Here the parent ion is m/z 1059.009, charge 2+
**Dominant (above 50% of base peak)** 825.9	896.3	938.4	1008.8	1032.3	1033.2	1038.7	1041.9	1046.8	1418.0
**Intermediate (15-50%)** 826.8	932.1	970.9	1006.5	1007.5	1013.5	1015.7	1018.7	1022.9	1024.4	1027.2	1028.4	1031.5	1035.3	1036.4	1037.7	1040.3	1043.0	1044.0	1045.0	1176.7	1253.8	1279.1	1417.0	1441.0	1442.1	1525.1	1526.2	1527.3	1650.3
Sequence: SYDVHVYFFQTDQAQLR (90%)
Modified residues: none
Formula: C97H137N25O29
Bond coverage: 2 of 16
Measured neutral mass: 2116.003 Da
Fragment matches:
| m/z | ion |
|---|---|
| 1253.8 | y(10) |
| 1015.7 | y(16)^2 |

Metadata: Source species: Selaginella moellendorffii. Protein digestion was performed with trypsin. For these measurements the instrument was Orbitrap Fusion Lumos. Fragment m/z values are accurate only to about 0.5.